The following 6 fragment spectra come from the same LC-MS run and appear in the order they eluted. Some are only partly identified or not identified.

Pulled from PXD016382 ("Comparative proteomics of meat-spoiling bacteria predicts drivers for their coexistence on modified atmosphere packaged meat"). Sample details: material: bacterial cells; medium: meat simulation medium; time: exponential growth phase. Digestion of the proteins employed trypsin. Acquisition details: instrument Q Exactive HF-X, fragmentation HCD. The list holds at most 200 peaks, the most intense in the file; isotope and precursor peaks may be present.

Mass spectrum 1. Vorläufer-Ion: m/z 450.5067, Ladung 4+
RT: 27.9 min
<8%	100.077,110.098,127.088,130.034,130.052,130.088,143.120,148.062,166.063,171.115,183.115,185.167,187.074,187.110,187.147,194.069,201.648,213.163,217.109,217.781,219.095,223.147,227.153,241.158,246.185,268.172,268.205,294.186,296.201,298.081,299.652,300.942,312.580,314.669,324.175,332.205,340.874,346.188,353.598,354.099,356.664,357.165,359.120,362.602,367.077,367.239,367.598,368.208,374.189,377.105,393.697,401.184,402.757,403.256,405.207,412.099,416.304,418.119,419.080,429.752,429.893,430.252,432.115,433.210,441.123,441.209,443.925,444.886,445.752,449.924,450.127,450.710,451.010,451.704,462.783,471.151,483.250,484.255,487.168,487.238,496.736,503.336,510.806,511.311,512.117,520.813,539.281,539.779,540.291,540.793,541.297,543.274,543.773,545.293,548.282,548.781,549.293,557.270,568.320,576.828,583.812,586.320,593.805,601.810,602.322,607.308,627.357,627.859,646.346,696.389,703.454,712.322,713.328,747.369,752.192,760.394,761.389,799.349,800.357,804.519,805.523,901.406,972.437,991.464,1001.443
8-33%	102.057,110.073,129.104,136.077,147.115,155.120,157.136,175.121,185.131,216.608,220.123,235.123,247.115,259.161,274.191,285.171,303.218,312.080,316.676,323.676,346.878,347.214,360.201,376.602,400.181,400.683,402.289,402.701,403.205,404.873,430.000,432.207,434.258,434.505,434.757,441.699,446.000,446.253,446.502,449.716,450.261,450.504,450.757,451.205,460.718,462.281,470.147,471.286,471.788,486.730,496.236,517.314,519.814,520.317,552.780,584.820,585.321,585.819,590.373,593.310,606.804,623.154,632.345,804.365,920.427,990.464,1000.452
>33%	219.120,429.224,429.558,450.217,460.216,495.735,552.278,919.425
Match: RQM[Oxidation]ITNPHTISSIKR selected as M+1
Chance of being right: 99%
Chemical formula: C75H132N26O23S
Explained intensity: 24%
Bond coverage: 13 of 14
Source protein: Chaperone protein DnaK (dnaK, A0A1D2KP24)
Precursor neutral mass: 1797.998 Da (M+1 peak)
Peak identities:
110.073 → H immonium
175.121 → y1
216.608 → b3^2
217.109 → b3^2+i
285.171 → b2
303.218 → y2
314.669 → b5-18^2
323.676 → b5^2
324.175 → b5^2+i
346.878 → y9^3
347.214 → y9^3+i
368.208 → b3-64
402.757 → y7^2
403.256 → y7^2+i
416.304 → y3
429.224 → b7^2
432.207 → b3
433.210 → b3+i
434.258 → p-64^4
434.505 → p-64^4+i
434.757 → p-64^4+2i
445.752 → p-18^4
446.000 → p-17^4
446.253 → p-17^4+i
446.502 → p-17^4+2i
450.217 → internal-TNPH
462.281 → y8-18^2
462.783 → y8-18^2+i
471.286 → y8^2
471.788 → y8^2+i
503.336 → y4
510.806 → y9-18^2
511.311 → y9-18^2+i
519.814 → y9^2
520.317 → y9^2+i
545.293 → b4
548.282 → b9^2
548.781 → b9^2+i
568.320 → y10-17^2
590.373 → y5
627.357 → y11^2
627.859 → y11^2+i
646.346 → b5
696.389 → b6-64
703.454 → y6
760.394 → b6

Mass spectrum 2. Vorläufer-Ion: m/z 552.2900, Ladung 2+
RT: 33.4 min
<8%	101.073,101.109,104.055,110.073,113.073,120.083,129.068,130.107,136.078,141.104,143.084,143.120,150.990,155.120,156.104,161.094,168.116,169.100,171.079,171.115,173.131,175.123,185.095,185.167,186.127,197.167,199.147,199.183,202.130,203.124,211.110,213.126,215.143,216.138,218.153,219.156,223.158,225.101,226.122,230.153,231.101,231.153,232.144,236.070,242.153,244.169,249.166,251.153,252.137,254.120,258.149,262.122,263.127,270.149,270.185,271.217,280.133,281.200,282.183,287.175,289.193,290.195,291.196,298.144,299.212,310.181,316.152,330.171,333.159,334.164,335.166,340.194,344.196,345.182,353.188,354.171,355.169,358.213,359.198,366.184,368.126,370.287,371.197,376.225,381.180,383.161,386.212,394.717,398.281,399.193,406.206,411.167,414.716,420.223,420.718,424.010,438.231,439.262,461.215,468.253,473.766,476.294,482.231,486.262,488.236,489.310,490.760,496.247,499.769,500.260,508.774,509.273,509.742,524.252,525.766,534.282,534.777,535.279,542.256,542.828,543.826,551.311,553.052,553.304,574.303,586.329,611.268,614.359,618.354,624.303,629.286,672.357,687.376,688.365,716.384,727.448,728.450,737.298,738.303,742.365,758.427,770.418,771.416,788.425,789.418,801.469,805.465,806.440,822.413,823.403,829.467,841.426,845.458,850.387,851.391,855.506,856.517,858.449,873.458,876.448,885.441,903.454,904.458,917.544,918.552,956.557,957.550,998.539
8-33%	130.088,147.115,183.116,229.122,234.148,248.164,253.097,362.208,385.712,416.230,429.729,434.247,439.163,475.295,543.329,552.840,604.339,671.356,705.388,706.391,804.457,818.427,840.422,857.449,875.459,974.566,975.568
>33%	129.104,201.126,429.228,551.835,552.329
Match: DLS[Dehydrated]TTEIQSK
Chance of being right: 80%
Next best: DLST[Dehydrated]TEIQSK 10%
Positional isomers that this scan does not fully resolve.
Source protein: Large ribosomal subunit protein uL29 (rpmC, A0A1D2L5H8)
Precursor neutral mass: 1102.565 Da
Peak identities, taking the likeliest candidate:
101.073 → Q immonium
101.109 → K immonium
129.104 → y1-18
130.088 → y1-17
130.107 → y1-18+i
143.084 → internal-S[Dehydrated]T-28
147.115 → y1
155.120 → internal-LS[Dehydrated]-28
171.079 → internal-S[Dehydrated]T
183.116 → internal-LS[Dehydrated]
201.126 → a2
202.130 → a2+i
211.110 → b2-18
216.138 → y2-18
229.122 → b2
231.101 → internal-TE
234.148 → y2
242.153 → internal-IQ
270.149 → a3
280.133 → b3-18
298.144 → b3
344.196 → y3-18
345.182 → y3-17
362.208 → y3
371.197 → a4
381.180 → b4-18
394.717 → y7-18^2
399.193 → b4
429.228 → y8-18^2
429.729 → y8-18^2+i
438.231 → y8^2
475.295 → y4
476.294 → y4+i
482.231 → b5-18
486.262 → y9-17^2
586.329 → y5-18
604.339 → y5
629.286 → b6
687.376 → y6-18
688.365 → y6-17
705.388 → y6
706.391 → y6+i
742.365 → b7
788.425 → y7-18
789.418 → y7-17
806.440 → y7
857.449 → y8-18
858.449 → y8-18+i
875.459 → y8

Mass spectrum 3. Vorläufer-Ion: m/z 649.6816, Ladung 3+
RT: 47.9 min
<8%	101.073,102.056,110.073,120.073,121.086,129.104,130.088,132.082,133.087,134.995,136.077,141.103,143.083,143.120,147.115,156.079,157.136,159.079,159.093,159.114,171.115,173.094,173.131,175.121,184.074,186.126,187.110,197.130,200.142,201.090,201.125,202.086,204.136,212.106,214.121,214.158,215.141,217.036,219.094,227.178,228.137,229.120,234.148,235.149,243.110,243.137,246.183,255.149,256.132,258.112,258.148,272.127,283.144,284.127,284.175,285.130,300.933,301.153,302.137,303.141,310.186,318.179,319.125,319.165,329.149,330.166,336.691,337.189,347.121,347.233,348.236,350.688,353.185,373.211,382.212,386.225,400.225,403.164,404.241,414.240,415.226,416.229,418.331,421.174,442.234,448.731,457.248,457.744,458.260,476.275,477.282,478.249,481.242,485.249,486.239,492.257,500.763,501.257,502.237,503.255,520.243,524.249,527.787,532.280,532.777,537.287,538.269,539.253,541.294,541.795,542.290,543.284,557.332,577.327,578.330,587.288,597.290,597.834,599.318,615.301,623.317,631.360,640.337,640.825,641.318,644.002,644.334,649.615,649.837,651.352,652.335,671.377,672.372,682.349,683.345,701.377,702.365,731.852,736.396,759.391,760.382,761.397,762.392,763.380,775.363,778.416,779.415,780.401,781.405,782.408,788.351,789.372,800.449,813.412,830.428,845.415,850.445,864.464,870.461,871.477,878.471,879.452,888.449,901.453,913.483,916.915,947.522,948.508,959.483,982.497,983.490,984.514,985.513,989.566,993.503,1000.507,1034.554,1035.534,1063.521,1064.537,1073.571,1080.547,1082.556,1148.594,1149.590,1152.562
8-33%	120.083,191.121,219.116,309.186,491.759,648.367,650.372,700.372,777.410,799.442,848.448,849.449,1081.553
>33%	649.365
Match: [Carbamidomethyl]-ANKTDLVNSVAEATELSK
Chance of being right: 55%
Next best: ANK[Carbamidomethyl]TDLVNSVAEATELSK 10%; something unlisted 35%
Positional isomers that this scan does not fully resolve.
Precursor neutral mass: 1946.023 Da
Peak identities, taking the likeliest candidate:
101.073 → a1
102.056 → E immonium
129.104 → y1-18
130.088 → y1-17
143.120 → internal-VA-28
147.115 → y1
159.114 → internal-SV-28
171.115 → internal-VA
173.094 → internal-AT
173.131 → internal-LS-28
184.074 → internal-NS-18
186.126 → internal-VN-28
187.110 → internal-SV
201.090 → internal-AE
201.125 → internal-LS
202.086 → internal-NS
214.121 → internal-VN
215.141 → internal-EL-28
229.120 → internal-DL
234.148 → y2
235.149 → y2+i
243.110 → b2
243.137 → internal-EL
258.148 → internal-SVA
272.127 → internal-AEA
283.144 → internal-VNS-18
284.127 → internal-EAT-18
285.130 → internal-EAT-18+i
301.153 → internal-VNS
302.137 → internal-EAT
347.233 → y3
348.236 → y3+i
350.688 → b6^2
400.225 → b7^2
414.240 → internal-LVNS
415.226 → internal-ATEL
442.234 → internal-DLVN
448.731 → b8-17^2
457.248 → b8^2
476.275 → y4
477.282 → y4+i
491.759 → b9-18^2
492.257 → b9-18^2+i
500.763 → b9^2
541.294 → b10-18^2
541.795 → b10-18^2+i
577.327 → y5
578.330 → y5+i
587.288 → b5
644.002 → p-17^3
644.334 → p-17^3+i
672.372 → y13-17^2
700.372 → b6
701.377 → b6+i
759.391 → y7-18
760.382 → y7-17
777.410 → y7
778.416 → y7+i
779.415 → y7+2i
780.401 → y15-17^2
799.442 → b7
800.449 → b7+i
830.428 → y8-18
848.448 → y8
849.449 → y8+i
850.445 → y8+2i
913.483 → b8
947.522 → y9
982.497 → b9-18
1000.507 → b9
1034.554 → y10
1148.594 → y11
1149.590 → y11+i

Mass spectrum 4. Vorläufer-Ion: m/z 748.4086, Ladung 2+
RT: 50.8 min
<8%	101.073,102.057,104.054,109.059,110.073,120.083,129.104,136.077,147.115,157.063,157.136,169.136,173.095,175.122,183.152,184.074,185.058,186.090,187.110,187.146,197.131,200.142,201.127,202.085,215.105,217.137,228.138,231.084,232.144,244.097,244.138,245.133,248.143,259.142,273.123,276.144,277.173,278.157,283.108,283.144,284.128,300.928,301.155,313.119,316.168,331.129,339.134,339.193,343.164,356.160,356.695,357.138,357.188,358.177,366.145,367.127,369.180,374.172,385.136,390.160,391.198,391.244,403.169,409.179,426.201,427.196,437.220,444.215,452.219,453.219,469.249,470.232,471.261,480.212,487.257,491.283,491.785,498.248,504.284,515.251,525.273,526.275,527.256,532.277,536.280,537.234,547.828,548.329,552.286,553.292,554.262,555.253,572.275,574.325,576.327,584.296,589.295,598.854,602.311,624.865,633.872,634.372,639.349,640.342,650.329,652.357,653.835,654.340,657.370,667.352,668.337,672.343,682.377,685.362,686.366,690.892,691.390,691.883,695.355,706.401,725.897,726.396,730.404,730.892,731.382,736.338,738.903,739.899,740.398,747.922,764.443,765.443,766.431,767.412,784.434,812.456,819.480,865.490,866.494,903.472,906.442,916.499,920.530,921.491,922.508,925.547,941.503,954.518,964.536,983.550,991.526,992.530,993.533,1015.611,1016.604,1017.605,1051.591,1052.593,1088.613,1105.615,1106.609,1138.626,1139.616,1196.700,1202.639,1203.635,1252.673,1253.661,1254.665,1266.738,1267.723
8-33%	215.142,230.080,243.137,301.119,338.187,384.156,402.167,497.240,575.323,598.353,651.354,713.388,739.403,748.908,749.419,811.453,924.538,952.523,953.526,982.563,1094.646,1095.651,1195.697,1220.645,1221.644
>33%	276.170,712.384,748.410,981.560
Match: N[Deamidated]NATLGLVHAIDTR
Chance of being right: 80%
Next best: NN[Deamidated]ATLGLVHAIDTR 15%
Positional isomers that this scan does not fully resolve.
Source protein: Universal stress protein (BTBSAS_10282, A0A1D2JZV5)
Precursor neutral mass: 1494.803 Da
Peak identities, taking the likeliest candidate:
110.073 → H immonium
173.095 → internal-AT
175.122 → y1
186.090 → internal-NA
187.146 → internal-TL-28
197.131 → internal-TL-18
202.085 → a2
215.142 → internal-TL
230.080 → b2
231.084 → b2+i
259.142 → y2-17
273.123 → a3
276.170 → y2
277.173 → y2+i
283.108 → b3-18
301.119 → b3
374.172 → y3-17
384.156 → b4-18
385.136 → b4-17
391.198 → y3
402.167 → b4
403.169 → b4+i
437.220 → internal-HAID
487.257 → y4-17
491.283 → y9^2
491.785 → y9^2+i
497.240 → b5-18
504.284 → y4
515.251 → b5
547.828 → y10^2
548.329 → y10^2+i
554.262 → b6-18
555.253 → b6-17
572.275 → b6
575.323 → y5
576.327 → y5+i
598.353 → y11^2
598.854 → y11^2+i
602.311 → b12-17^2
624.865 → y12-18^2
633.872 → y12^2
634.372 → y12^2+i
657.370 → a7
667.352 → b7-18
668.337 → b7-17
682.377 → y13-17^2
685.362 → b7
686.366 → b7+i
690.892 → y13^2
691.390 → y13^2+i
695.355 → y6-17
712.384 → y6
713.388 → y6+i
739.403 → p-18^2
739.899 → p-18^2+i
740.398 → p-18^2+2i
748.410 → p^2
748.908 → p^2+i
784.434 → b8
811.453 → y7
812.456 → y7+i
921.491 → b9
924.538 → y8
925.547 → y8+i
964.536 → y9-17
981.560 → y9
982.563 → y9+i
992.530 → b10
993.533 → b10+i
1094.646 → y10
1095.651 → y10+i
1105.615 → b11
1106.609 → b11+i
1195.697 → y11
1196.700 → y11+i
1202.639 → b12-18
1203.635 → b12-18+i
1220.645 → b12
1221.644 → b12+i
1266.738 → y12

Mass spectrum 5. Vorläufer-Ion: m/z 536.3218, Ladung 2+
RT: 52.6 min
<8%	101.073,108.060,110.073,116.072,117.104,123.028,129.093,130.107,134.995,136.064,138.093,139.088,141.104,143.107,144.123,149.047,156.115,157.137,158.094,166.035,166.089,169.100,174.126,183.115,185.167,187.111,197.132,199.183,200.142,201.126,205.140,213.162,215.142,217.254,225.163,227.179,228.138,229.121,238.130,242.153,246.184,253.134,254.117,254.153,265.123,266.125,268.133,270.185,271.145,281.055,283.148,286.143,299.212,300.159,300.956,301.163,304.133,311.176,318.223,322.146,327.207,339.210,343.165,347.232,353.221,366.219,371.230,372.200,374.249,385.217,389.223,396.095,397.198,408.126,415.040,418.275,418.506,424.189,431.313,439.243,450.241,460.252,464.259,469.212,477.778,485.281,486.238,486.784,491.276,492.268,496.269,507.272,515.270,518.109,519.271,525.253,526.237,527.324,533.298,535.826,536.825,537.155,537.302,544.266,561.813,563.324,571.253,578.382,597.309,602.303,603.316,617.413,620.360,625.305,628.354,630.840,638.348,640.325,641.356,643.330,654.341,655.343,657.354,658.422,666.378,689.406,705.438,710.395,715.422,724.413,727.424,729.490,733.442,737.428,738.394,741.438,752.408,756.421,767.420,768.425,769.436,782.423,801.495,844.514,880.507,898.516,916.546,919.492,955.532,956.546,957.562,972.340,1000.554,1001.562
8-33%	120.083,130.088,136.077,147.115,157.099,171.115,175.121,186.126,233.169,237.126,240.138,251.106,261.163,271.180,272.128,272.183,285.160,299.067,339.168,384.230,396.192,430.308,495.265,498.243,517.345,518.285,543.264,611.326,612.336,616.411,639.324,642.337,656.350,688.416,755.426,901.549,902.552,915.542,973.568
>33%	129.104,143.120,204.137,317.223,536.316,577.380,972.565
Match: VGNLQ[Ammonia-loss]FIIGK
Chance of being right: 65%
Next best: VGN[Ammonia-loss]LQFIIGK 10%; something unlisted 25%
Positional isomers that this scan does not fully resolve.
Precursor neutral mass: 1070.629 Da
Peak identities, taking the likeliest candidate:
120.083 → F immonium
129.104 → a2
130.088 → y1-17
130.107 → a2+i
139.088 → b2-18
143.120 → internal-IG-28
144.123 → internal-IG-28+i
147.115 → y1
157.099 → b2
171.115 → internal-IG
186.126 → y2-18
187.111 → y2-17
199.183 → internal-II-28
200.142 → internal-NL-28
204.137 → y2
205.140 → y2+i
227.179 → internal-II
228.138 → internal-NL
233.169 → internal-FI-28
253.134 → b3-18
254.117 → b3-17
261.163 → internal-FI
271.145 → b3
285.160 → internal-GNL
299.212 → y3-18
317.223 → y3
318.223 → y3+i
366.219 → b4-18
372.200 → internal-LQ[Ammonia-loss]F
374.249 → internal-FII
384.230 → b4
396.192 → internal-GNLQ[Ammonia-loss]
397.198 → internal-GNLQ[Ammonia-loss]+i
430.308 → y4
431.313 → y4+i
485.281 → internal-LQ[Ammonia-loss]FI
486.238 → internal-NLQ[Ammonia-loss]F
486.784 → y9^2
495.265 → b5
496.269 → b5+i
577.380 → y5
578.382 → y5+i
625.305 → b6-17
642.337 → b6
688.416 → y6
727.424 → a7
738.394 → b7-17
755.426 → b7
801.495 → y7
898.516 → y8-17
915.542 → y8
916.546 → y8+i
955.532 → y9-17
972.565 → y9
973.568 → y9+i

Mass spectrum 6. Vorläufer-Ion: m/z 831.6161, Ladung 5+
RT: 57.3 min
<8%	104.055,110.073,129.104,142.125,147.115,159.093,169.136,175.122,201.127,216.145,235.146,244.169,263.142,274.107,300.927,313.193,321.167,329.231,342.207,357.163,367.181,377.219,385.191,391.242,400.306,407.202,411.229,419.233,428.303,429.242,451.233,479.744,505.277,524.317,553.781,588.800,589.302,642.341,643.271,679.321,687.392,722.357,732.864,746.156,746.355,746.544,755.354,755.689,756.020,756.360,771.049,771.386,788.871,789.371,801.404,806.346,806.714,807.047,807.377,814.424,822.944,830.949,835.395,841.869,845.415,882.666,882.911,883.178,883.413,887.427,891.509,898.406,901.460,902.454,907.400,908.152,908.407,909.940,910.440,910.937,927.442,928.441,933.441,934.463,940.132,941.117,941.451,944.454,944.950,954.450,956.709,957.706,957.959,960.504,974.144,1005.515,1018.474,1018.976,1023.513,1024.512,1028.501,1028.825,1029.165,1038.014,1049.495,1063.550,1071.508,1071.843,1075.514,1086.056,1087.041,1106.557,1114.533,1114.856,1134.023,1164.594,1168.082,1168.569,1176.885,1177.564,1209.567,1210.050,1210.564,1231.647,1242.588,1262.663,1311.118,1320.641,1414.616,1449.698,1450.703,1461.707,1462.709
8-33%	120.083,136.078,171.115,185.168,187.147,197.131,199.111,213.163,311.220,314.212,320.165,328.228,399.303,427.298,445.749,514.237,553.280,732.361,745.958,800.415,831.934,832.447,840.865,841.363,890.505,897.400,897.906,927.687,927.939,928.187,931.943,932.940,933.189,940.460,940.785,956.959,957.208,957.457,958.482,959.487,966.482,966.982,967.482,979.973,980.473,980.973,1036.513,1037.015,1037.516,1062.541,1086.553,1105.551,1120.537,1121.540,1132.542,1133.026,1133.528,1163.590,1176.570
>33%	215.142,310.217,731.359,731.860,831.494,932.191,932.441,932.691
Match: LTIVPTWEEYTPHSADEHIIELDPGMAFGTGTHQTTR selected as M+3
Chance of being right: 90%
Chemical formula: C184H276N48O60S
Explained intensity: 38%
Bond coverage: 19 of 36
Source protein: Ribosomal protein L11 methyltransferase (prmA, A0A1D2L8J4)
Precursor neutral mass: 4153.044 Da (M+3 peak)
Peak identities:
104.055 → M immonium
110.073 → H immonium
120.083 → F immonium
136.078 → Y immonium
159.093 → W immonium
175.122 → y1
187.147 → a2
197.131 → b2-18
215.142 → b2
216.145 → b2+i
274.107 → internal-SAD
310.217 → b3-18
311.220 → b3-18+i
314.212 → internal-TIV
320.165 → y9^3
328.228 → b3
329.231 → b3+i
357.163 → internal-PGMA
367.181 → internal-PTW-18
377.219 → y3
385.191 → internal-PTW
399.303 → a4
400.306 → a4+i
427.298 → b4
428.303 → b4+i
451.233 → y8^2
479.744 → y9^2
505.277 → y4
514.237 → internal-PTWE
553.280 → y10^2
553.781 → y10^2+i
588.800 → y11^2
589.302 → y11^2+i
642.341 → y5
722.357 → y14-18^2
731.359 → y14^2
731.860 → y14^2+i
732.361 → y14^2+2i
732.864 → y14^2+3i
771.049 → y21^3
771.386 → y21^3+i
788.871 → y15^2
789.371 → y15^2+i
800.415 → y7
806.346 → internal-PTWEEY
845.415 → y16^2
901.460 → y8
909.940 → y17^2
910.440 → y17^2+i
910.937 → y17^2+2i
940.132 → y26^3
940.460 → y26^3+i
958.482 → y9
959.487 → y9+i
966.482 → y18^2
966.982 → y18^2+i
967.482 → y18^2+2i
1105.551 → y10
1106.557 → y10+i
1461.707 → y14
1462.709 → y14+i